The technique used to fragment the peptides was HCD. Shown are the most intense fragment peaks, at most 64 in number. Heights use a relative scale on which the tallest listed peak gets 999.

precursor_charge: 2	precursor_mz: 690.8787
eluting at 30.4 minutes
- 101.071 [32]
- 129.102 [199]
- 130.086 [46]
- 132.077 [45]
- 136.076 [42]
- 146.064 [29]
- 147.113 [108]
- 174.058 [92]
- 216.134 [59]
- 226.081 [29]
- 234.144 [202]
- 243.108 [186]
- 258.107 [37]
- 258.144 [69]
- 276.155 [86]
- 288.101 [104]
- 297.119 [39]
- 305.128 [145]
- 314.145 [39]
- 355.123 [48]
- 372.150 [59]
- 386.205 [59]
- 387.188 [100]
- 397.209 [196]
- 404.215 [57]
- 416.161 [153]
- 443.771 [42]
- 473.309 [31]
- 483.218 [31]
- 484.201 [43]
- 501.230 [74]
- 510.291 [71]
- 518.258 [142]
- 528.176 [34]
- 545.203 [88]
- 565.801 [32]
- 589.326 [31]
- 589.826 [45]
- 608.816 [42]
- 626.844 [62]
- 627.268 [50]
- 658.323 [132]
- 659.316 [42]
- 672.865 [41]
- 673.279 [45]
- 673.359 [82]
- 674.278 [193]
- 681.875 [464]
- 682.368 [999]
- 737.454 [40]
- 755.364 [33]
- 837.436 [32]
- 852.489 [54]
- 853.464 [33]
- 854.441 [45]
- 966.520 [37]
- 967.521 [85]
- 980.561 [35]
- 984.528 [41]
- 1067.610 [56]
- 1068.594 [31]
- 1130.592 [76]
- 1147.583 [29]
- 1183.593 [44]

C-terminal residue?
K, that is, lysine.

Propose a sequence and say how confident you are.
QGQSKDKVIYSK (secure)

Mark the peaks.
| m/z | ion |
|---|---|
| 147.113 | y1 |
| 234.144 | y2 |
| 397.209 | y3 |
| 510.291 | y4 |
| 737.454 | y6 |
| 852.489 | y7 |
| 980.561 | y8 |
| 1067.610 | y9 |
| 626.844 | y11^2 |
| 314.145 | b3 |
| 984.528 | b9 |
| 129.102 | y1-H2O |
| 130.086 | y1-NH3 |
| 216.134 | y2-H2O |
| 589.326 | y10-H2O^2 |
| 589.826 | y10-NH3^2 |
| 297.119 | b3-NH3 |
| 627.268 | b6-NH3 |
| 755.364 | b7-NH3 |
| 853.464 | b8-H2O |
| 854.441 | b8-NH3 |
| 966.520 | b9-H2O |
| 967.521 | b9-NH3 |
| 1130.592 | b10-NH3 |
| 565.801 | b10-NH3^2 |
| 608.816 | b11-H2O^2 |
| 101.071 | a1 |
| 681.875 | p-H2O^2 |
| 682.368 | p-NH3^2 |
| 136.076 | immonium Y |

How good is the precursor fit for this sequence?
We calculate m/z 690.8777, so the error is +1.4 ppm.

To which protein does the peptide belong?
SNW domain-containing protein 1 (SNW1, Q13573), residues 104 to 115.

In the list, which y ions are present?
y1, y2, y3, y4, y6, y7, y8, y9 and y11.